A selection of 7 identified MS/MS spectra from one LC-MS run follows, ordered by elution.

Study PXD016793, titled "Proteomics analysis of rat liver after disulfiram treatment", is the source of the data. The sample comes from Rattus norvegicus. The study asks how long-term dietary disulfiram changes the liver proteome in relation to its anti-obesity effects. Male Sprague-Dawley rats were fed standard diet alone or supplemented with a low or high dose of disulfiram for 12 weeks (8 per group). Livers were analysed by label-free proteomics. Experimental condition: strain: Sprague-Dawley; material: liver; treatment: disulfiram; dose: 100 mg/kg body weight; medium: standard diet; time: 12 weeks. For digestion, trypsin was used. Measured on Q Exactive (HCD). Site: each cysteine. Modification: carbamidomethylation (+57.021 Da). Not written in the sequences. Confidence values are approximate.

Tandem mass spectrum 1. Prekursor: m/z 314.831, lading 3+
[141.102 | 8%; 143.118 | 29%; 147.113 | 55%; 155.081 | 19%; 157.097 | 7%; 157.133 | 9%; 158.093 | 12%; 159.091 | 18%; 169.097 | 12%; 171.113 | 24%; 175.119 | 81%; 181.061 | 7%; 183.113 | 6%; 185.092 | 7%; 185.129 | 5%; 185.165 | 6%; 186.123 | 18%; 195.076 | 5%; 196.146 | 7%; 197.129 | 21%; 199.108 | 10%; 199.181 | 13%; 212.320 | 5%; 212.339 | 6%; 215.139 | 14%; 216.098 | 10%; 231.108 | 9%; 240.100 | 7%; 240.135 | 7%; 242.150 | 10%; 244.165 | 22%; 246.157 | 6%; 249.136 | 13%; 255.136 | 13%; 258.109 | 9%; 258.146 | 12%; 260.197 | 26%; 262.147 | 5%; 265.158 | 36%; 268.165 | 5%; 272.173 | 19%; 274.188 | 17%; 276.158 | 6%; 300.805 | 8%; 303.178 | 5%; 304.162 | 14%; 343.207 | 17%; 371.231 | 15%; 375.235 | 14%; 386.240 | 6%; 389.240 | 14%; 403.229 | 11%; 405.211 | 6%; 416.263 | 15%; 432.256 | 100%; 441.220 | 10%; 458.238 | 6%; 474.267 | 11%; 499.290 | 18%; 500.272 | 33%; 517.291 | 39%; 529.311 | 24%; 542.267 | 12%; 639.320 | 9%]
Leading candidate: VFGPTHER
Probability: 90%
Not ruled out: -
Protein match: UDP-N-acetylglucosamine--dolichyl-phosphate N-acetylglucosaminephosphotransferase (Dpagt1, Q6P4Z8)
Fragment ions:
y1	175.119
b3	304.162
y4	542.267
y1-NH3	158.093
y3	441.220
b6	639.320

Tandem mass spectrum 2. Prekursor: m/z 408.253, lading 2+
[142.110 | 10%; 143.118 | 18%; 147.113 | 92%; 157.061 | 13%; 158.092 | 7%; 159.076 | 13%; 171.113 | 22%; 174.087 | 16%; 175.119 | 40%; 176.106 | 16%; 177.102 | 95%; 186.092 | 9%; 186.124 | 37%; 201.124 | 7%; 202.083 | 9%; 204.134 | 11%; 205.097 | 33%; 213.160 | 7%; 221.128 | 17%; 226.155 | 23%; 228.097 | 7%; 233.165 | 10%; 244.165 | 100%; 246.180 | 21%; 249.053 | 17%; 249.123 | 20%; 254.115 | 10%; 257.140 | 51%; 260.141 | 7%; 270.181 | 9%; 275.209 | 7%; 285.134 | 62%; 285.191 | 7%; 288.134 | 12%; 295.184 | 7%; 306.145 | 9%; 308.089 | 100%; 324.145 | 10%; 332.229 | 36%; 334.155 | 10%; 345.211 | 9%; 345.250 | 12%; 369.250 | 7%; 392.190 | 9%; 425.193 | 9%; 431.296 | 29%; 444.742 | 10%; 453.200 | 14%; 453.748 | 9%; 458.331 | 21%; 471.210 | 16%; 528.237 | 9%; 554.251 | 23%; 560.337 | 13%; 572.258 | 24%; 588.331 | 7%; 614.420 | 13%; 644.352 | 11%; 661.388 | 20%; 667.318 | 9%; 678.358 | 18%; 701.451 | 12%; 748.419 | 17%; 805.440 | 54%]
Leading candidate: NSGVIVVK
Probability: 90%
Not ruled out: -
Protein match: Copine 3 (Cpne3, D3ZLA3)
Fragment ions:
y1	147.113
y2	246.180
y4	458.331
a2	174.087
y6	614.420
y3	345.250
y7	701.451
b2	202.083

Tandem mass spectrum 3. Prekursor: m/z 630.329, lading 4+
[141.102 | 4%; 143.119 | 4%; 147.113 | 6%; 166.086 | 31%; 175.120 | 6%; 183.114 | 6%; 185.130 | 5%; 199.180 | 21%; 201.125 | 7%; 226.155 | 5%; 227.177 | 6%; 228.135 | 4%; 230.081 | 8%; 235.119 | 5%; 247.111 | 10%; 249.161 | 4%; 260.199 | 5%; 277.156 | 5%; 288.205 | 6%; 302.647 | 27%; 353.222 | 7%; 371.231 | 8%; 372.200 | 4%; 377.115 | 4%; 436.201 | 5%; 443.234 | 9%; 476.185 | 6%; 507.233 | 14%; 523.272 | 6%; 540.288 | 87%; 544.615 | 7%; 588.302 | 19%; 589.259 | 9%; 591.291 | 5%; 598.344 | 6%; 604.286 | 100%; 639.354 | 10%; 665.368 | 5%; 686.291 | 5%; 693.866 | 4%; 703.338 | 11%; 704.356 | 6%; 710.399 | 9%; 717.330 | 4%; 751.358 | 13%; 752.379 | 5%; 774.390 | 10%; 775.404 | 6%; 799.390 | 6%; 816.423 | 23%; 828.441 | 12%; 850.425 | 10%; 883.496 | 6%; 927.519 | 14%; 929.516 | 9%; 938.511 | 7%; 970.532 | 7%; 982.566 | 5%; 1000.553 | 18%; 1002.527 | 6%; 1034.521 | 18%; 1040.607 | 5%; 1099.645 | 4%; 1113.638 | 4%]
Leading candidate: VM(+15.99)DNLNLPKPHQIDIAVPANM(+15.99)R
Probability: 90%
Not ruled out: -
Protein match: Persulfide dioxygenase ETHE1, mitochondrial (Ethe1, A6J903)
Fragment ions:
y5	604.286
y5-CH4SO	540.288
y5 2+	302.647
b14 2+	816.423
y4	507.233
y7	774.390
b2	247.111
y6-CH4SO	639.354
b5	589.259
y4-CH4SO	443.234
b14 3+	544.615
y9-CH4SO	938.511
y1	175.120
b2-CH4SO	183.114
b4	476.185
internal PHQID	591.291
y3	436.201
b6-NH3	686.291
internal M(+15.99)DN	377.115
y3-CH4SO	372.200

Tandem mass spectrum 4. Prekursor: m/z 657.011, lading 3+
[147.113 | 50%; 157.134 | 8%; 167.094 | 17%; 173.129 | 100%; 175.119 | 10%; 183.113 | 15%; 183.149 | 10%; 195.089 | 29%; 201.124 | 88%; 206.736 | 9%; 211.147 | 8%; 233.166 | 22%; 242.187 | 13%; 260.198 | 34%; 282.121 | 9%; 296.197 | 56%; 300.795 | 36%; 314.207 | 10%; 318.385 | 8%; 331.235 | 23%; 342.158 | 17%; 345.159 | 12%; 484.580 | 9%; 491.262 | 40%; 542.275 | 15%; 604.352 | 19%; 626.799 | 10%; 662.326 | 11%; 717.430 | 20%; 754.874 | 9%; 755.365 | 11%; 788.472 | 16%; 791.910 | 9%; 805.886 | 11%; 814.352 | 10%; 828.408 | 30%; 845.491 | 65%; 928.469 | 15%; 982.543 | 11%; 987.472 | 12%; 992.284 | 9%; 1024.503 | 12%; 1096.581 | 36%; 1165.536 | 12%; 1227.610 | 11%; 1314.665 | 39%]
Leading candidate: ISIFGHSMGGHGALICALK
Probability: 99%
Not ruled out: -
Protein match: S-formylglutathione hydrolase (Esd, B0BNE5)
Fragment ions:
a2	173.129
b2	201.124
y8	845.491
b3-H2O	296.197
y1	147.113
y4	491.262
y13	1314.665
y11	1096.581
y2	260.198
y16 2+	828.408
internal GH	195.089
y3	331.235
y6	717.430
y5	604.352
internal GH-CO	167.094
internal FGH	342.158
y7	788.472
b2-H2O	183.113
y18 2+	928.469
y2-H2O	242.187
b10	987.472
internal ICA	345.159
y9	982.543
b13 2+	626.799
b3	314.207
y15 2+	754.874
internal GHS	282.121

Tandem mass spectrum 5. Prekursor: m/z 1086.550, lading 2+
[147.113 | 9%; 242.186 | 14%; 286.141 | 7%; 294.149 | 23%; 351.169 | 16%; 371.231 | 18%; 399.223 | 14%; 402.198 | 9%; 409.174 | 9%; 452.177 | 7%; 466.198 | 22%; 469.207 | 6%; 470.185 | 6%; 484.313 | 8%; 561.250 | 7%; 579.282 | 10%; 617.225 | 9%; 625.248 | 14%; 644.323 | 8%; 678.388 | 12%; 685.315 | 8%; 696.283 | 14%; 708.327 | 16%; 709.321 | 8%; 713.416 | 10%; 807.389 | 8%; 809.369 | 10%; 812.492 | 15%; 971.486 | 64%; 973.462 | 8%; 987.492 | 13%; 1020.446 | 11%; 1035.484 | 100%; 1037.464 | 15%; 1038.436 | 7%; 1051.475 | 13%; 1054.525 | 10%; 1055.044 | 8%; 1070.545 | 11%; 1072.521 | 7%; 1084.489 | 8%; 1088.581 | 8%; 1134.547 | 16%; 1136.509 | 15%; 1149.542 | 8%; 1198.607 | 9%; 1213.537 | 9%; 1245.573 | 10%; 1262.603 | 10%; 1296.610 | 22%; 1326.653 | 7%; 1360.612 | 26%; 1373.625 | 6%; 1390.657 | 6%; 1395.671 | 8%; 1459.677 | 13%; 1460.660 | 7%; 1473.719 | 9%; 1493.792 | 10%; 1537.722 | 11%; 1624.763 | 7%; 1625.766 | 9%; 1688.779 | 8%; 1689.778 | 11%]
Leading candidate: IKELTQVFEFQLASEDM(+15.99)K
Probability: 99%
Not ruled out: -
Protein match: 3-alpha-hydroxysteroid dehydrogenase (Akr1c9, P23457)
Fragment ions:
y11	1360.612
y2	294.149
y11-CH4SO	1296.610
b3	371.231
b7	812.492
b2	242.186
y5	625.248
y6	696.283
y12	1459.677
y14 isotope	1689.778
y7	809.369
b6	713.416
y3	409.174
y10	1213.537
y1	147.113
y9	1084.489
y10-CH4SO	1149.542
b9	1088.581
b4	484.313
y12-CH4SO	1395.671
y14	1688.779
y5-CH4SO	561.250

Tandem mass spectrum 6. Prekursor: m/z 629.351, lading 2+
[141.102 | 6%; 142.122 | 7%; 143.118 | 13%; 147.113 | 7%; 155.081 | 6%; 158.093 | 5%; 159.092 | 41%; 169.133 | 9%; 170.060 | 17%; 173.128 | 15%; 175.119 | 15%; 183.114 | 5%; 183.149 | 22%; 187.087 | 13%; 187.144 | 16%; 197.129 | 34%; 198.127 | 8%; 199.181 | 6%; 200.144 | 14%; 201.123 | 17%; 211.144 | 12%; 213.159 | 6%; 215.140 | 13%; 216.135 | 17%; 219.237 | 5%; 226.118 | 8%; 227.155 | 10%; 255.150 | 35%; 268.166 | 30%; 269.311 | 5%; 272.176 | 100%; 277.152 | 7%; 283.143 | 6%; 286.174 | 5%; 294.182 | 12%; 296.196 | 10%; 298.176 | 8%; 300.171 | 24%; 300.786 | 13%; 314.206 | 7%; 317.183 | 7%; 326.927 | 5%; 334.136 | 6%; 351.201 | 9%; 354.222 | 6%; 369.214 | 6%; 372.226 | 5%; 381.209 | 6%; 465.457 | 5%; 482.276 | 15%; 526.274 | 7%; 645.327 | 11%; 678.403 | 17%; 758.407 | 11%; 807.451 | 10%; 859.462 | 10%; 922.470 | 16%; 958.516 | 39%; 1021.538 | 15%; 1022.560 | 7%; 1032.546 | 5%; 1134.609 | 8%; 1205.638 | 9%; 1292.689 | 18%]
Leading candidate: WIVTLYTSKF
Probability: 99%
Not ruled out: -
Protein match: Dehydrogenase/reductase SDR family member 1 (Dhrs1, F7F1T8)
Fragment ions:
a2	272.176
immonium W	159.092
y8	958.516
b2	300.171
b4-H2O	482.276
y2	294.182
y5	645.327
y6	758.407
internal IVT-H2O	296.196
y7	859.462
internal TSK	317.183
y2-NH3	277.152
internal IVT	314.206
y3	381.209

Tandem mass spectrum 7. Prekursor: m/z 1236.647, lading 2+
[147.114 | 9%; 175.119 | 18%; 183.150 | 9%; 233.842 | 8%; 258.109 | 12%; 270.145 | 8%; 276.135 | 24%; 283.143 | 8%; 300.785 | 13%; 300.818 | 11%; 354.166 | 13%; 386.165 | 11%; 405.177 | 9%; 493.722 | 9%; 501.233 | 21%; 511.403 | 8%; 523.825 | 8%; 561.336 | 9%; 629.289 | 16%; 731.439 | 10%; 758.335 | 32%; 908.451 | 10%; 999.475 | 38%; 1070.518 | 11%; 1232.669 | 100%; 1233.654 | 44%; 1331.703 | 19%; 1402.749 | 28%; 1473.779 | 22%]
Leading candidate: (-17.03)-QEIFQEQLAAVPEFQGLGPLFK
Probability: 90%
Not ruled out: -
Protein match: Coatomer subunit gamma-1 (Copg1, Q4AEF8)
Fragment ions:
y11	1232.669
b8	999.475
b6	758.335
y13	1402.749
internal FQ	276.135
b4	501.233
b5	629.289
b3	354.166
internal QE	258.109
internal QEQ	386.165
b9	1070.518
y7	731.439
y5	561.336
internal FQE	405.177
y1	147.114